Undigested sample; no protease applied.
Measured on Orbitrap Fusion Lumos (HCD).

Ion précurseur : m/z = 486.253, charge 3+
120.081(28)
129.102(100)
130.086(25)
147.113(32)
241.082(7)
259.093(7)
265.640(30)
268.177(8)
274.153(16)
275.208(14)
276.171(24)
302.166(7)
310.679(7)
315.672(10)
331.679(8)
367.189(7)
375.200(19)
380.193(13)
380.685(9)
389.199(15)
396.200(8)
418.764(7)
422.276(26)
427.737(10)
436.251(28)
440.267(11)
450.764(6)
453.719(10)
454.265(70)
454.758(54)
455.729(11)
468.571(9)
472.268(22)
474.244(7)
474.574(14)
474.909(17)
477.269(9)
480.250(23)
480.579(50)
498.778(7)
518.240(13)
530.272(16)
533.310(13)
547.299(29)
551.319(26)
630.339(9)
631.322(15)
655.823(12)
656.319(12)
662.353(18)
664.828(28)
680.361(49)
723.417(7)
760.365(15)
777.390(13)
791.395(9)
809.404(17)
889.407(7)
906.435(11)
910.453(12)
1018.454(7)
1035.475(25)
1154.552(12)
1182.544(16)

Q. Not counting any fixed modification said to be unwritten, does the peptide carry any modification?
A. Modifications to report: none.

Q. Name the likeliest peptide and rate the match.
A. KRFDTEEEFKK
ID confidence: firm, 99%

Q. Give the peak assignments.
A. 147.11 is y1; 275.21 is y2; 422.28 is y3; 551.32 is y4; 680.36 is y5; 809.40 is y6; 910.45 is y7; 455.73 is y7^2; 664.83 is y10^2; 547.30 is b4; 274.15 is b4^2; 777.39 is b6; 389.20 is b6^2; 906.44 is b7; 453.72 is b7^2; 1035.48 is b8; 518.24 is b8^2; 1182.54 is b9; 655.82 is b10^2; 129.10 is y1-18; 130.09 is y1-17; 533.31 is y4-18; 662.35 is y5-18; 331.68 is y5-18^2; 791.40 is y6-18; 396.20 is y6-18^2; 656.32 is y10-17^2; 268.18 is b2-17; 530.27 is b4-17; 265.64 is b4-17^2; 630.34 is b5-18; 631.32 is b5-17; 315.67 is b5-18^2; 760.37 is b6-17; 380.19 is b6-18^2; 380.69 is b6-17^2; 889.41 is b7-17; 1018.45 is b8-17; 1154.55 is a9; 480.25 is p-18^3; 480.58 is p-17^3; 241.08 is internal EE-18; 259.09 is internal EE; 276.17 is internal FK; 120.08 is Imm-F

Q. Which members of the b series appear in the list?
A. b4, b6, b7, b8, b9 and b10.

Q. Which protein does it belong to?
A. Arginine--tRNA ligase, cytoplasmic (RARS1, P54136), residues 278 to 288.